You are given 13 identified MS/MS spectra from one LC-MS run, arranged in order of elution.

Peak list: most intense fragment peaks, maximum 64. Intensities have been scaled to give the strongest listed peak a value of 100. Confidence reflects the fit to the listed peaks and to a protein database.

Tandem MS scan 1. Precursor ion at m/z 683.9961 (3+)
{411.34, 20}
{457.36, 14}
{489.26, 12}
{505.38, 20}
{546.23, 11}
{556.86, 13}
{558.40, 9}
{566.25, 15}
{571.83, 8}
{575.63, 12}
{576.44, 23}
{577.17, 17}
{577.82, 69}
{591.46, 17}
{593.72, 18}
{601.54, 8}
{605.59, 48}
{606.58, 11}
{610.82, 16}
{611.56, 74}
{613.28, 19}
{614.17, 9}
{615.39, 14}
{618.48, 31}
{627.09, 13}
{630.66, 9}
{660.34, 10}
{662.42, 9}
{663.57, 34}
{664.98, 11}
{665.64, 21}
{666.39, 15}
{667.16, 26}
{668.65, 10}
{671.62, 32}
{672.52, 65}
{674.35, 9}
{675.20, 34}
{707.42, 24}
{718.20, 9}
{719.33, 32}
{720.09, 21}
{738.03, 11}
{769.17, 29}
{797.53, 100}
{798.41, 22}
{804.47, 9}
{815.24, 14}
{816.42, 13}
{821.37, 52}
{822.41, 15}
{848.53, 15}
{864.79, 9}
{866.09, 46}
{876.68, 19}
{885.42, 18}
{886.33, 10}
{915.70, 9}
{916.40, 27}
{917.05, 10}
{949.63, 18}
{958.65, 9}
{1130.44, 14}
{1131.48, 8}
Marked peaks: 505.38 y4 | 576.44 y5 +A | 707.42 y6 +M | 821.37 y7 +N | 546.23 y11²⁺ | 618.48 y13²⁺ +SG | 719.33 y15²⁺ +AM | 769.17 y16²⁺ +V | 797.53 y17²⁺ +G | 866.09 y18²⁺ +H | 577.82 y18³⁺ | 916.40 y19²⁺ +T | 611.56 y19³⁺ | 457.36 b4 | 613.28 b6 +GV | 1130.44 b13 | 615.39 b14²⁺ +V | 672.52 b15²⁺ +N | 738.03 b16²⁺ +M | 885.42 b19²⁺ +ASH | 949.63 b20²⁺ +Q | 558.40 y5-H2O | 804.47 y7-NH3 | 666.39 b7-H2O | 663.57 b15-H2O²⁺ | 614.17 b6 M+1 | 822.41 y7 M+1 | 1131.48 b13 M+1
Candidate sequences:
1) AFTHGVAMSGGGGVNMASHQK(+6.02)	99%
Mass error: +2.4 ppm | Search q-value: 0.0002 | Protein match: Gamma-adducin (Add3, Q9QYB5)

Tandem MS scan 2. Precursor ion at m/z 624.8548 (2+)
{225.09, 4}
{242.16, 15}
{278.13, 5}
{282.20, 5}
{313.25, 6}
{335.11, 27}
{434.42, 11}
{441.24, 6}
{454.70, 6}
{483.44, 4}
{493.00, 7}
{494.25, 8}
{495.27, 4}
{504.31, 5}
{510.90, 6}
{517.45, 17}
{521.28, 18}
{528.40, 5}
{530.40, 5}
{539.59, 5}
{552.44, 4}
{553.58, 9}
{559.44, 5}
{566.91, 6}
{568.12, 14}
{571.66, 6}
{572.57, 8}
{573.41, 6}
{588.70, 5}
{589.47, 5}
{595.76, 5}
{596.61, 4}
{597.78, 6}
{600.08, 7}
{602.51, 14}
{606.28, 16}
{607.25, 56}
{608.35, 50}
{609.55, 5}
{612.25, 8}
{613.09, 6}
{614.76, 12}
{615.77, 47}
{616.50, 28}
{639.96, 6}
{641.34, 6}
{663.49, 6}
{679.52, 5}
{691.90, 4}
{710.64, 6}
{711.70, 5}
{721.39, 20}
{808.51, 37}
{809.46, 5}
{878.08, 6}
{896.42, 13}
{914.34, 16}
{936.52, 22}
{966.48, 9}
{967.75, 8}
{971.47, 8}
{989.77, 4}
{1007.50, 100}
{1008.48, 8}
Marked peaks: 278.13 y2 +PR(+6.02) | 335.11 y3 +G | 434.42 y4 +V | 521.28 y5 +S | 608.35 y6 +S | 721.39 y7 +L | 808.51 y8 +S | 936.52 y9 +Q | 1007.50 y10 +A | 242.16 b2 +LQ | 313.25 b3 +A | 441.24 b4 +Q | 528.40 b5 +S | 641.34 b6 +L | 914.34 b9 +SSV | 971.47 b10 +G | 225.09 b2-NH3 | 896.42 b9-H2O | 615.77 prec-H2O²⁺ | 609.55 y6 M+1 | 809.46 y8 M+1 | 1008.48 y10 M+1
Candidate sequences:
1) LQAQSLSSVGPR(+6.02)	99%
Mass error: +1.7 ppm | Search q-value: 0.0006 | Protein match: U4/U6.U5 tri-snRNP-associated protein 1 (Sart1, Q9Z315)

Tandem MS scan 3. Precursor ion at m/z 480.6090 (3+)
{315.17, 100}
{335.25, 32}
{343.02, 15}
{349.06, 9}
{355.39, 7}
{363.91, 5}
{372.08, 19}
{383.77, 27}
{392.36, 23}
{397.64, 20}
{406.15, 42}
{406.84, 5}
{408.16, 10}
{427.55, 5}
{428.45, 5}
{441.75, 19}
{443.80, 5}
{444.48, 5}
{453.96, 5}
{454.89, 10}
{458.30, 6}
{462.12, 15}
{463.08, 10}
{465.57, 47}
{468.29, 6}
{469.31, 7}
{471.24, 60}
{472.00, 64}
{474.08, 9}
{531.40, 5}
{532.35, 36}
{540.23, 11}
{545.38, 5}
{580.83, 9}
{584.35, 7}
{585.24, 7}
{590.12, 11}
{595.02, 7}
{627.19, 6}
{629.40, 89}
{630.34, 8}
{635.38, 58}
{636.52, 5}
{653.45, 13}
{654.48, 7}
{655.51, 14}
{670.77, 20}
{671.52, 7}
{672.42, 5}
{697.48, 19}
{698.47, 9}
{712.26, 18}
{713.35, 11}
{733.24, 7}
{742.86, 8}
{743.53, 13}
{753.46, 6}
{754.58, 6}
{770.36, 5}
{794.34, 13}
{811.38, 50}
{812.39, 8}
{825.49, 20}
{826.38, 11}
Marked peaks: 532.35 y5 | 629.40 y6 +P | 315.17 y6²⁺ | 743.53 y7 +N | 635.38 y11²⁺ | 670.77 y12²⁺ +A | 584.35 b5 | 697.48 b6 +I | 811.38 b7 +N | 406.15 b7²⁺ | 454.89 b8²⁺ +P | 630.34 y6 M+1 | 698.47 b6 M+1 | 812.39 b7 M+1
Candidate sequences:
1) VAIHYINPPNPAK(+6.02)	99%
Mass error: +1.6 ppm | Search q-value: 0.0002

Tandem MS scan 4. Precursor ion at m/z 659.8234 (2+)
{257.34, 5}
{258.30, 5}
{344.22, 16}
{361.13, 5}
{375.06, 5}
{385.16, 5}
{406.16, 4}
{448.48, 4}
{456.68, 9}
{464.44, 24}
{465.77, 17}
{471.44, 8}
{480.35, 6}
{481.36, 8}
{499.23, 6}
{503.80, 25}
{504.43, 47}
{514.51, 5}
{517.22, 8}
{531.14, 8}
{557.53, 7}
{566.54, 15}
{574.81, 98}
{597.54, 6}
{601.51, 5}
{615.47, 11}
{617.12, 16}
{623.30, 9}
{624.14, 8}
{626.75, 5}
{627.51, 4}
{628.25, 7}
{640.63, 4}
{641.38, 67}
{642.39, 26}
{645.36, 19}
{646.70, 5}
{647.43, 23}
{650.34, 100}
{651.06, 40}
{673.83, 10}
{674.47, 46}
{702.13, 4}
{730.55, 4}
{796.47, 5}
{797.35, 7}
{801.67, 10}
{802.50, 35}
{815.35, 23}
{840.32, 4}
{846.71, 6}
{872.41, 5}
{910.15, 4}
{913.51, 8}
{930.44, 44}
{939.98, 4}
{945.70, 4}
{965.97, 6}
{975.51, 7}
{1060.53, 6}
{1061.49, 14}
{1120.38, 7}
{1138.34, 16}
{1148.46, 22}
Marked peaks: 344.22 y2 +YR(+6.02) | 504.43 y3 +C(+57.02) | 617.12 y4 +L | 674.47 y5 +G | 802.50 y6 +Q | 930.44 y7 +Q | 465.77 y7²⁺ | 1061.49 y8 +M | 531.14 y8²⁺ | 1148.46 y9 +S | 574.81 y9²⁺ | 517.22 b5 | 645.36 b6 +Q | 702.13 b7 +G | 815.35 b8 +L | 975.51 b9 +C(+57.02) | 1138.34 b10 +Y | 913.51 y7-NH3 | 615.47 y10-H2O²⁺ | 499.23 b5-H2O | 628.25 b6-NH3 | 797.35 b8-H2O | 1120.38 b10-H2O | 361.13 a4 | 650.34 prec-H2O²⁺
Candidate sequences:
1) AVSMQQGLC(+57.02)YR(+6.02)	99%
Mass error: +4.4 ppm | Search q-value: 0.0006 | Protein match: Latent-transforming growth factor beta-binding protein 2 (Ltbp2, O08999)

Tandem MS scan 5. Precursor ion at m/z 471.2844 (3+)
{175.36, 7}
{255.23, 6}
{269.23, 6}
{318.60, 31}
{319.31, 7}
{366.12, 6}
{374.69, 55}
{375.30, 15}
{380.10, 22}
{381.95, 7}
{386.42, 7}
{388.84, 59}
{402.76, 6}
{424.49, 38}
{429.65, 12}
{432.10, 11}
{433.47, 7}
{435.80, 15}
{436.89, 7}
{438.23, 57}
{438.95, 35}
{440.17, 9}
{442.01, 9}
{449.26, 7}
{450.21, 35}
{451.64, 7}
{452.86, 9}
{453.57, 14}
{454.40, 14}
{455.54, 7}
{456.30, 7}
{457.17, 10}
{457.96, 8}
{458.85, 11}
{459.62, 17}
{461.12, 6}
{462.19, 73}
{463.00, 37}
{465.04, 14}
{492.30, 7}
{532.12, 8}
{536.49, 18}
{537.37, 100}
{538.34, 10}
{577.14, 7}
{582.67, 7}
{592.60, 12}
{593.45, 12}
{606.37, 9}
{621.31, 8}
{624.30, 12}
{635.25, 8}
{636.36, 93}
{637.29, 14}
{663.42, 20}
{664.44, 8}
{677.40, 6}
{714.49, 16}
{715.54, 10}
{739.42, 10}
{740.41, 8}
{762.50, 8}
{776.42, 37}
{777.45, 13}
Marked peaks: 450.21 y4 | 537.37 y5 +S | 269.23 y5²⁺ | 636.36 y6 +V | 318.60 y6²⁺ | 375.30 y7²⁺ +L | 606.37 b6 | 663.42 b7 +G | 776.42 b8 +L | 388.84 b8²⁺ | 438.23 b9²⁺ +V | 538.34 y5 M+1 | 637.29 y6 M+1 | 664.44 b7 M+1 | 777.45 b8 M+1
Candidate sequences:
1) LNHVAAGLVSPSLK(+6.02)	99%
Mass error: +1.7 ppm | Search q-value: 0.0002 | Protein match: Serine and arginine-rich splicing factor 11 (Srsf11, E9Q6E5)

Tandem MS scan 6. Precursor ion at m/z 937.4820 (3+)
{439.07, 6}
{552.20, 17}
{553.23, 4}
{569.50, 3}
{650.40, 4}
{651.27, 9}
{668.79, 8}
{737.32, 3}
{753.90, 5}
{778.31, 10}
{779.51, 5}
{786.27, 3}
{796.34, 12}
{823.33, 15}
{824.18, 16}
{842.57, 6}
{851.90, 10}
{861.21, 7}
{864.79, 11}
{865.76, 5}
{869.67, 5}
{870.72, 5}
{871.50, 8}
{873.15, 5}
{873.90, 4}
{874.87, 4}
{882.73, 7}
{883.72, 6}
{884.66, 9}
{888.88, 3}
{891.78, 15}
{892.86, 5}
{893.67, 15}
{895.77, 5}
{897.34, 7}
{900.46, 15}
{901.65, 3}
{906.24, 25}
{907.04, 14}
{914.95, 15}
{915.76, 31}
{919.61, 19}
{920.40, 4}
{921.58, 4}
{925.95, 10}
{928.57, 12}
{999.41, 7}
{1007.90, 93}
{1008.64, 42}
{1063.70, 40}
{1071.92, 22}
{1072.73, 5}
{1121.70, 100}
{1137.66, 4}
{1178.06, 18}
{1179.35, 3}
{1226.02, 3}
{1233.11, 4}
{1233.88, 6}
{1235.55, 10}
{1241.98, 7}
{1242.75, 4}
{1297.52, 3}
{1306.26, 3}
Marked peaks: 900.46 y8 | 753.90 y14²⁺ | 851.90 y16²⁺ +PV | 895.77 y17²⁺ +S | 1007.90 y19²⁺ +PQ | 1071.92 y20²⁺ +Q | 1306.26 y24²⁺ | 796.34 b7 | 893.67 b8 +P | 650.40 b6-H2O | 1121.70 y10 or y21²⁺ | 1235.55 b23-H2O²⁺ or b23-NH3²⁺ | 901.65 y8 M+1
Candidate sequences:
1) QAQQIVQPQSPVAVSQSK(+6.02)PGC(+57.02)FDNGK(+6.02)	99%
Mass error: +0.8 ppm | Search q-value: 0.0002 | Protein match: Fibronectin (Fn1, P11276)

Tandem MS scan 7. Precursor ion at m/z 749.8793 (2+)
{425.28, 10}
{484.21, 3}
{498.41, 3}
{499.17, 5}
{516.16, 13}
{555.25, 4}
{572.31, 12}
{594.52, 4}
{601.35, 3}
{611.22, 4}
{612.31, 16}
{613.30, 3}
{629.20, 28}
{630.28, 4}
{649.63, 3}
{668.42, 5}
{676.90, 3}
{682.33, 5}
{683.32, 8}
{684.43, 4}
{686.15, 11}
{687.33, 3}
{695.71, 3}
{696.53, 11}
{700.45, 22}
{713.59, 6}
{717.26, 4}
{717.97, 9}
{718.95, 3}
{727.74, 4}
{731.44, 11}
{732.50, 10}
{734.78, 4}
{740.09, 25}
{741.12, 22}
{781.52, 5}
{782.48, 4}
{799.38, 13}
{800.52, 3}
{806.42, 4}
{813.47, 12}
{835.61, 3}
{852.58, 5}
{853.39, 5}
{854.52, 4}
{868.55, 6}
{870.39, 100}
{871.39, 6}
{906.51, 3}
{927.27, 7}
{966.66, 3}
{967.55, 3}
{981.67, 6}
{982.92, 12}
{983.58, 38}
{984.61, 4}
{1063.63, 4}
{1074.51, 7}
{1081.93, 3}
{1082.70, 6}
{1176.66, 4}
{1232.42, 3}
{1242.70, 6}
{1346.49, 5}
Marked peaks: 425.28 y4 | 572.31 y5 +M(+15.99) | 700.45 y6 +Q | 813.47 y7 +L | 870.39 y8 +G | 983.58 y9 +I | 1082.70 y10 +V | 1242.70 y11 +C(+57.02) | 516.16 b5 | 629.20 b6 +I | 799.38 b8 +GL | 1074.51 b10 +QM(+15.99) | 1346.49 b13 +GTN | 555.25 y5-NH3 | 682.33 y6-H2O | 683.32 y6-NH3 | 852.58 y8-H2O | 499.17 b5-NH3 | 611.22 b6-H2O | 612.31 b6-NH3 | 668.42 b7-H2O | 781.52 b8-H2O | 601.35 a6 | 686.15 b7 or y12²⁺ | 613.30 b6-NH3 M+1 | 630.28 b6 M+1 | 684.43 y6-NH3 M+1 | 800.52 b8 M+1 | 871.39 y8 M+1 | 984.61 y9 M+1
Candidate sequences:
1) AGQC(+57.02)VIGLQM(+15.99)GTNK(+6.02)	99%
Mass error: +4.4 ppm | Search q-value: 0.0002 | Protein match: Calponin-2 (Cnn2, Q08093)

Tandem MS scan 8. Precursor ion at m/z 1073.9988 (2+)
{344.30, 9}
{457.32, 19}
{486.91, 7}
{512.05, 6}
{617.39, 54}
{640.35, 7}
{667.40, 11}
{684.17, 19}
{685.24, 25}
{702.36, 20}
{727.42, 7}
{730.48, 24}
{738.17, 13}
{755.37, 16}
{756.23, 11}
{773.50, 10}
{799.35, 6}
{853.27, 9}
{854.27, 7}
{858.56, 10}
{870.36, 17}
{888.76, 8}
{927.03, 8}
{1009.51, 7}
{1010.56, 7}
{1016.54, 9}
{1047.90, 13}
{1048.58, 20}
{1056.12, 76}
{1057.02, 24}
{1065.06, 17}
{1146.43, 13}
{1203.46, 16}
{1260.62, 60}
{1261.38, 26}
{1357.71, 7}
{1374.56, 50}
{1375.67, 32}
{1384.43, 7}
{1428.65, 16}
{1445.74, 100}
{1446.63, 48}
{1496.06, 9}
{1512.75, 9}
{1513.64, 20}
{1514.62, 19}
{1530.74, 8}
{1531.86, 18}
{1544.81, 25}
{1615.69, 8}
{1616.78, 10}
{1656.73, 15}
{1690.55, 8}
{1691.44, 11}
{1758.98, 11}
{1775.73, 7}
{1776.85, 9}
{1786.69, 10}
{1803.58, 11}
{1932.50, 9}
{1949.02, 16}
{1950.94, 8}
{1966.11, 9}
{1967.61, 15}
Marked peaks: 344.30 y2 +YR(+6.02) | 457.32 y3 +L | 617.39 y4 +C(+57.02) | 730.48 y5 +L | 858.56 y6 +Q | 1146.43 y8 +C(+57.02)Q | 1203.46 y9 +G | 1260.62 y10 +G | 1374.56 y11 +N | 1445.74 y12 +A | 1544.81 y13 +V | 1615.69 y14 +A | 888.76 y15²⁺ +C(+57.02) | 702.36 b7 | 1530.74 b15 | 1690.55 b16 +C(+57.02) | 1357.71 y11-NH3 | 1428.65 y12-NH3 | 685.24 b7-NH3 | 755.37 b8-H2O | 870.36 b9-NH3 | 1512.75 b15-H2O | 1513.64 b15-NH3 | 1065.06 prec-H2O²⁺ | 1375.67 y11 M+1 | 1446.63 y12 M+1 | 1514.62 b15-NH3 M+1 | 1616.78 y14 M+1
Candidate sequences:
1) GTNVC(+57.02)AVANGGC(+57.02)QQLC(+57.02)LYR(+6.02)	99%
Mass error: +0.8 ppm | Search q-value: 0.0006 | Protein match: Prolow-density lipoprotein receptor-related protein 1 (Lrp1, Q91ZX7)

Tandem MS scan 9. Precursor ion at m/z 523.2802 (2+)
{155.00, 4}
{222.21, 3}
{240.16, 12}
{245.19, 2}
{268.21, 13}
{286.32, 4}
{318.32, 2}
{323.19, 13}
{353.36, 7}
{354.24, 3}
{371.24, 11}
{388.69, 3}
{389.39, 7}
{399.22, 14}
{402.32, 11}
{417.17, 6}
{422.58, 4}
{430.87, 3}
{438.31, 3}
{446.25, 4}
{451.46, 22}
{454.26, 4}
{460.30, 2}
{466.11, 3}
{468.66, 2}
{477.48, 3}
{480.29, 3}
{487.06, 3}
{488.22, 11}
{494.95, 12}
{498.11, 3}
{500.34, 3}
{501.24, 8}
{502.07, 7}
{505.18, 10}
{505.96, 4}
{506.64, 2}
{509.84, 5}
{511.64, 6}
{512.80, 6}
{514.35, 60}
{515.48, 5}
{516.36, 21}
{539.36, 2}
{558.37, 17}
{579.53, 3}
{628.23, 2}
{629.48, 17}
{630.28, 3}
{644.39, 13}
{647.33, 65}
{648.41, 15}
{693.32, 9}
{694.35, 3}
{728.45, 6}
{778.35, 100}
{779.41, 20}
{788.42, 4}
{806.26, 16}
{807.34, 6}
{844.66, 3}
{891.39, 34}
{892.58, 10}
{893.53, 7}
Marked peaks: 353.36 y3 +ISK(+6.02) | 516.36 y4 +Y | 647.33 y5 +M | 778.35 y6 +M | 891.39 y7 +L | 446.25 y7²⁺ | 494.95 y8²⁺ +P | 155.00 b2 +GP | 268.21 b3 +L | 399.22 b4 +M | 693.32 b6 +MY | 806.26 b7 +I | 222.21 y2-H2O | 788.42 b7-H2O | 371.24 a4 | 240.16 y2 or a3 | 514.35 prec-H2O²⁺ | 648.41 y5 M+1 | 694.35 b6 M+1 | 779.41 y6 M+1 | 807.34 b7 M+1 | 892.58 y7 M+1
Candidate sequences:
1) GPLMMYISK(+6.02)	99%
Mass error: +1.4 ppm | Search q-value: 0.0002 | Protein match: Elongation factor 2 (Eef2, P58252)

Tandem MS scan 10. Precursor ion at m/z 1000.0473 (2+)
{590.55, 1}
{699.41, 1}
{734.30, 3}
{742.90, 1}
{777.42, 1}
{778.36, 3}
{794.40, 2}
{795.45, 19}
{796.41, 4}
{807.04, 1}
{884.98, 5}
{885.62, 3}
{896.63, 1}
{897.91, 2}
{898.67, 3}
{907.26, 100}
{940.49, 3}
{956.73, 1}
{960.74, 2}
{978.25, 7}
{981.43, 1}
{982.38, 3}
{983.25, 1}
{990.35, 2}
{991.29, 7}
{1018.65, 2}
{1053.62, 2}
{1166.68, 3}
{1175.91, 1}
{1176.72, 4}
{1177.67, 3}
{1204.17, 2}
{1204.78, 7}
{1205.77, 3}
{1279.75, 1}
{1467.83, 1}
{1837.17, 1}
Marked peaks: 795.45 y6 | 907.26 y15²⁺ | 1204.78 b11 | 778.36 y6-NH3 | 940.49 y7-NH3 | 1053.62 y8-NH3 | 1166.68 y9-NH3 | 897.91 y15-H2O²⁺ | 1176.72 a11 | 991.29 prec-H2O²⁺ | 796.41 y6 M+1 | 1205.77 b11 M+1
Candidate sequences:
1) ADTVQSTILLR(+6.02)PPYC(+57.02)PR(+6.02)	90%
Mass error: +2.1 ppm | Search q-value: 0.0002 | Protein match: Peptidyl-prolyl cis-trans isomerase FKBP10 (Fkbp10, Q61576)

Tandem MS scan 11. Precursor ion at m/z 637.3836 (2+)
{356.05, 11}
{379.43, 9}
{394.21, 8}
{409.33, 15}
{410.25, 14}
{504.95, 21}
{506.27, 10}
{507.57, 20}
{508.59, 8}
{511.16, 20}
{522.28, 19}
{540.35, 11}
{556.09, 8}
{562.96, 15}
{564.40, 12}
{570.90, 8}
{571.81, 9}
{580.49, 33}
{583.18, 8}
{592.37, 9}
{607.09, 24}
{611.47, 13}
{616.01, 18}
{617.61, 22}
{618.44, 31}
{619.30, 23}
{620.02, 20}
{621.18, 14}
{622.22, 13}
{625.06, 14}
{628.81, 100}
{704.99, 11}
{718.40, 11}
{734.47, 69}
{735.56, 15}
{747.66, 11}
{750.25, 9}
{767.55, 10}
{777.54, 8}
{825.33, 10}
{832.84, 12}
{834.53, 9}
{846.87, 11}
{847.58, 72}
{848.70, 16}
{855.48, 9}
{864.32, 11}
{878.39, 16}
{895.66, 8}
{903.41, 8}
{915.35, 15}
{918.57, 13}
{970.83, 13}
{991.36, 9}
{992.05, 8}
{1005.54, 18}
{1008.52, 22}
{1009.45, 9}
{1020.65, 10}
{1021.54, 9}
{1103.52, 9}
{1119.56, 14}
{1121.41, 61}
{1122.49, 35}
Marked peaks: 379.43 y3 +LIK(+6.02) | 734.47 y6 +VQQ | 847.58 y7 +L | 918.57 y8 +A | 1005.54 y9 +S | 1119.56 y10 +N | 356.05 b4 | 540.35 b6 +AL | 767.55 b8 +VQ | 1008.52 b10 +QL | 1121.41 b11 +I | 618.44 y5-NH3 | 522.28 b6-H2O | 878.39 b9-NH3 | 1103.52 b11-H2O | 628.81 prec-H2O²⁺ | 735.56 y6 M+1 | 848.70 y7 M+1 | 1009.45 b10 M+1 | 1122.49 b11 M+1
Candidate sequences:
1) GPNSALVQQLIK(+6.02)	99%
Mass error: +2.3 ppm | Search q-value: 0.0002 | Protein match: Serine/threonine-protein phosphatase 6 regulatory subunit 3 (Ppp6r3, Q922D4)

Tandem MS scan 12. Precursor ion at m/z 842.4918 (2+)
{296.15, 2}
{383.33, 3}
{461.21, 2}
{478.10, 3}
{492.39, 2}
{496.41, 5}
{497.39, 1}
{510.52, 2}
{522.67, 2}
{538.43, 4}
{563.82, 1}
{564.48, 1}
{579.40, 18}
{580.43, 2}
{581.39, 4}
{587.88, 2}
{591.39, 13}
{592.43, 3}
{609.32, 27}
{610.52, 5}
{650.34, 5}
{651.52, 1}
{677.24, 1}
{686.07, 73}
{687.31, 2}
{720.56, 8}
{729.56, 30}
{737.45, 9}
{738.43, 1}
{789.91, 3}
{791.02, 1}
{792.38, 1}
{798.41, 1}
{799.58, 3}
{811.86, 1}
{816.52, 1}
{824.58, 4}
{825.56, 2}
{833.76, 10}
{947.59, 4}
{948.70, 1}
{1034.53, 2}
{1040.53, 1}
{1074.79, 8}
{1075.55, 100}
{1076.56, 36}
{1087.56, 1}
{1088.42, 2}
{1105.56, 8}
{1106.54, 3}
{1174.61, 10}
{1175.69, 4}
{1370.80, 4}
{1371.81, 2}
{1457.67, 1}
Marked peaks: 579.40 y5 | 650.34 y6 +A | 737.45 y7 +S | 1075.55 y10 +PQI | 538.43 y10²⁺ | 1174.61 y11 +V | 1370.80 y13 +PV | 686.07 y13²⁺ | 729.56 y14²⁺ +S | 609.32 b6 | 947.59 b9 +PQI | 1034.53 b10 +S | 1105.56 b11 +A | 720.56 y14-H2O²⁺ | 296.15 b3-H2O | 591.39 b6-H2O | 816.52 b8-H2O | 383.33 a4 | 581.39 a6 | 833.76 prec-H2O²⁺ | 580.43 y5 M+1 | 592.43 b6-H2O M+1 | 610.52 b6 M+1 | 651.52 y6 M+1 | 738.43 y7 M+1 | 948.70 b9 M+1 | 1076.56 y10 M+1 | 1106.54 b11 M+1 | 1175.69 y11 M+1 | 1371.81 y13 M+1
Candidate sequences:
1) LLSPVVPQISAPQSNK(+6.02)	90%
Mass error: +1.7 ppm | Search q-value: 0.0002 | Protein match: Nuclear pore complex protein Nup93 (Nup93, Q8BJ71)

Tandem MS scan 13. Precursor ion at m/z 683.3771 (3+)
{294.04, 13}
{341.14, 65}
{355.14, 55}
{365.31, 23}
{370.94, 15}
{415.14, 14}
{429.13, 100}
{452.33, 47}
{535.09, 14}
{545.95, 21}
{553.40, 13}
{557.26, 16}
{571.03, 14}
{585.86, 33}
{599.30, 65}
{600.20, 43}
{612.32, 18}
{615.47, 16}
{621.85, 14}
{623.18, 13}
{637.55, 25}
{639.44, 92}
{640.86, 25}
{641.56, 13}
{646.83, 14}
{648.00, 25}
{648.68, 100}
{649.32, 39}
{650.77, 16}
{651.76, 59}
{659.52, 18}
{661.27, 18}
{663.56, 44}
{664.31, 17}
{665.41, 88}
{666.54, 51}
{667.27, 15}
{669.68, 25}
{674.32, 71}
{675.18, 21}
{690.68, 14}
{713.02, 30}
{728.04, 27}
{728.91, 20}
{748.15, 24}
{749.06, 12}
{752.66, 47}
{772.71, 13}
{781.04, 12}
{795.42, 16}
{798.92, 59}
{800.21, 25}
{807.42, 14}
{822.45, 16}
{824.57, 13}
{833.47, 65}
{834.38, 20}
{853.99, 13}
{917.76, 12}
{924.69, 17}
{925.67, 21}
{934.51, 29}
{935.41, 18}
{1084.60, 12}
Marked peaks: 365.31 y3 +IAR(+6.02) | 452.33 y4 +S | 553.40 y5 +T | 341.14 y7²⁺ +GA | 752.66 y8 +A | 612.32 y12²⁺ | 661.27 y13²⁺ +P | 1084.60 b10 | 599.30 b11²⁺ +L | 648.68 b12²⁺ +V | 713.02 b14²⁺ +AG | 798.92 b16²⁺ +AT | 934.51 b19²⁺ +SIA | 355.14 b4-H2O | 807.42 b8-H2O | 833.47 b17-H2O²⁺ or y9-H2O
Candidate sequences:
1) VAMANIQPQMLVAGATSIAR(+6.02)	99%
Mass error: +3.9 ppm | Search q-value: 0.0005 | Protein match: Vinculin (Vcl, Q64727)

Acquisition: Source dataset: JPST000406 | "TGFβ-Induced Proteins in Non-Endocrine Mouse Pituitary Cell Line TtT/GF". organism=Mus musculus. The study asks which proteins are induced by TGFβ in the mouse pituitary cell line TtT/GF, which has folliculostellate and pericyte-like properties. SILAC was used: vehicle-treated cells in light medium were mixed with heavy-labelled cells treated with TGFβ or with the TGFβ receptor I inhibitor SB431542, in three experiments, with fractionated samples measured twice. Experimental condition: strain: TtT/GF; material: cultured cells; silac mix: vehicle (light) and TGFβ (heavy); fraction: fraction 23. Digestion enzyme: trypsin. Recorded on LTQ Orbitrap. MS2 resolution: low (0.5 m/z tolerance).